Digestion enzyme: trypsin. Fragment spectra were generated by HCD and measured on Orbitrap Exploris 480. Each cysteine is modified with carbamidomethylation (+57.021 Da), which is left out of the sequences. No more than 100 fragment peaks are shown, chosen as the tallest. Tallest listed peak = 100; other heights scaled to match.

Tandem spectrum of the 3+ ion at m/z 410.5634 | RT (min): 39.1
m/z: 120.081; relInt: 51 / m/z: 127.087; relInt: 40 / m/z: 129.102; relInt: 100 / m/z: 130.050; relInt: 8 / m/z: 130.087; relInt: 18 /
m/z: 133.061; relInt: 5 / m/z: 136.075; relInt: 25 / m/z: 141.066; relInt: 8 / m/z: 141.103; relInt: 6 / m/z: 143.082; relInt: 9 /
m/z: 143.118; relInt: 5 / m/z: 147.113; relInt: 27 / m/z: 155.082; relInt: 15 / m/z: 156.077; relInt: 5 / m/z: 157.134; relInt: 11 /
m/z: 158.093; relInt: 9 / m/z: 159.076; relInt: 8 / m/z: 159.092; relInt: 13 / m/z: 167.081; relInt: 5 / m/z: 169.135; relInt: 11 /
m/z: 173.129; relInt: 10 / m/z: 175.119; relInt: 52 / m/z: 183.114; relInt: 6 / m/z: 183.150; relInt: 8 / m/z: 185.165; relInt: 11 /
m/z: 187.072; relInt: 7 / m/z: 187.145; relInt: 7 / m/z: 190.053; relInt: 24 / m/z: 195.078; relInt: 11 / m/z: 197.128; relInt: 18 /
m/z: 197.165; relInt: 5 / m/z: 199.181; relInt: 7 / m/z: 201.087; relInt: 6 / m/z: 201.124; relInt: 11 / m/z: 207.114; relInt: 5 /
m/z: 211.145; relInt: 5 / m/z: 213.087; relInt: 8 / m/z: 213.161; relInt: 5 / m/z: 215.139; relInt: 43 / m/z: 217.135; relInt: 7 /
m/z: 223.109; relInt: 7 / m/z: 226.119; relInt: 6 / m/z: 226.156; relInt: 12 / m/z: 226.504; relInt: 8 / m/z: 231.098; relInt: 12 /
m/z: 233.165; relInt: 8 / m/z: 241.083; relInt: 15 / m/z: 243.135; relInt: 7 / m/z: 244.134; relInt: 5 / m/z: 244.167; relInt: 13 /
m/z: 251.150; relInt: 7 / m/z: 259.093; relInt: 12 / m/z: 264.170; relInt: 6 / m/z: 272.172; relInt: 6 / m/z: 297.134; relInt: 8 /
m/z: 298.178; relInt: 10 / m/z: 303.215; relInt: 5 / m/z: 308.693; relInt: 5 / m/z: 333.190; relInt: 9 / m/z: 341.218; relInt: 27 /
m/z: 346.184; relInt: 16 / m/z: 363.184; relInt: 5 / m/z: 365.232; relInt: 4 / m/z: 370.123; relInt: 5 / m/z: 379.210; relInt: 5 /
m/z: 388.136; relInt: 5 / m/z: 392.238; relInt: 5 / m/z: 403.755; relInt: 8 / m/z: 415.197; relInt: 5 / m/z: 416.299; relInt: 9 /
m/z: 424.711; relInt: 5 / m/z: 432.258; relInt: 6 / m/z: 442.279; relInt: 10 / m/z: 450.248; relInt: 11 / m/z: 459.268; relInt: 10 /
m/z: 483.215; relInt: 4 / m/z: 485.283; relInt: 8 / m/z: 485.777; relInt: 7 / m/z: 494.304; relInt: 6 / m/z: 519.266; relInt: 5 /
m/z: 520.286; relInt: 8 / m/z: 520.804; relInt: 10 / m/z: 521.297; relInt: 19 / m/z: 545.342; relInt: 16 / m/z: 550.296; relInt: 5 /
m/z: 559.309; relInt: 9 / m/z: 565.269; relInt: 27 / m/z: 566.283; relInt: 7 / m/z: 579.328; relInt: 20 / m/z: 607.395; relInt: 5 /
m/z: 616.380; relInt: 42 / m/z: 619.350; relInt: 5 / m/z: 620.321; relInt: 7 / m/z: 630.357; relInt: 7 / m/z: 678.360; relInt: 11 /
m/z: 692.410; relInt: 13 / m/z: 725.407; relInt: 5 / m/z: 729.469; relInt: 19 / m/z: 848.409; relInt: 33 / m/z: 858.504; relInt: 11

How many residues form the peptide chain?
Peptide length = 10 residues.

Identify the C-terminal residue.
R (arginine).

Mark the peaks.
y1	175.119
y2	303.215
y3	416.299
y4	545.342
y5	616.380
y5^2	308.693
y6	729.469
y6^2	365.232
y7	858.504
b2	243.135
y1-NH3	158.093
y4-H2O^2	264.170
b4-H2O	483.215
a2	215.139

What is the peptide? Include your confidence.
IEEEIAEIKR
Estimated probability: 0.99

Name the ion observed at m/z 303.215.
The peak at m/z 303.215 is y2: the last 2 residues (KR), charge 1+.

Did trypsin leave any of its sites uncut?
1, on the C-terminal side of K9.